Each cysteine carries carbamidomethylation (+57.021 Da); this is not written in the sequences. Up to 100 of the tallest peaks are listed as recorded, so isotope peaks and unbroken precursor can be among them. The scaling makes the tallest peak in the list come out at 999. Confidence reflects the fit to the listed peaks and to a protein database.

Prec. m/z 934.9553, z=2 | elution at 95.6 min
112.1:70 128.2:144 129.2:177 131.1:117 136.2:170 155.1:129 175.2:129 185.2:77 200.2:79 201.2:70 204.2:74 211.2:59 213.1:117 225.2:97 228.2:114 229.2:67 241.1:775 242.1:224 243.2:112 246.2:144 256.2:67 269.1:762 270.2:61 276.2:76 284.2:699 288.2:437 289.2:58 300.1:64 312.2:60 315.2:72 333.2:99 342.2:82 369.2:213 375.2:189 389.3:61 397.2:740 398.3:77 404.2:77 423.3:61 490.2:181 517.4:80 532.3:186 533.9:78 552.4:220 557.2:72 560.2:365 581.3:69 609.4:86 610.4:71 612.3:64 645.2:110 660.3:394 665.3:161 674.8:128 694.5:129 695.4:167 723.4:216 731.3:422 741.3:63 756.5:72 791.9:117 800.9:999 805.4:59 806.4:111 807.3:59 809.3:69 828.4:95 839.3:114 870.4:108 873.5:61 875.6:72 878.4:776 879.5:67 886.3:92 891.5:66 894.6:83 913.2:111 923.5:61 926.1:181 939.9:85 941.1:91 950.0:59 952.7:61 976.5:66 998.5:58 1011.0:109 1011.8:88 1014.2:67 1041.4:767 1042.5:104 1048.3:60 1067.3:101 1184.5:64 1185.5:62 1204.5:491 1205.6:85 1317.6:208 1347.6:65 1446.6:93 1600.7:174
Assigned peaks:
mz,ion
112.1,a(1)
136.2,Y immonium
175.2,y(1)
228.2,y(2)-H2O
241.1,a(2)
246.2,y(2)
269.1,b(2)
375.2,y(3)
423.3,b(4)
490.2,y(4)
660.3,y(6)
665.3,b(6)
731.3,y(7)
791.9,y(14)-H2O(2+)
800.9,y(14)(2+)
828.4,b(7)
878.4,y(8)
879.5,y(8) M+1
926.1,precursor-H2O(2+)
1041.4,y(9)
1042.5,y(9) M+1
1204.5,y(10)
1205.6,y(10) M+1
1317.6,y(11)
1446.6,y(12)
1600.7,y(14)
Proposed peptide: [+26.0157]-LEPGELYYFAGIDEAR (prob. 0.85)
Modifications: an acetaldehyde adduct on the N-terminus | Calculated monoisotopic mass: 1867.8992 Da | Error: -1.7 ppm | Bonds covered: 12 of 15 | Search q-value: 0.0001 | Observed mass: 1867.896 Da

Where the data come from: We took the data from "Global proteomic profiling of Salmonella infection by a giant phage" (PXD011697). Taxonomy: Salmonella phage SPN3US. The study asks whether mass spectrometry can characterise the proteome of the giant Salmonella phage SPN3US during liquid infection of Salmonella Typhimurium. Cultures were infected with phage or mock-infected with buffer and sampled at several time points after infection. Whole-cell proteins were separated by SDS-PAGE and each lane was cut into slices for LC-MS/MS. Protein digestion was performed with trypsin. What were the spectra measured on? Orbitrap Fusion Lumos. Fragment tolerance: 0.5 m/z.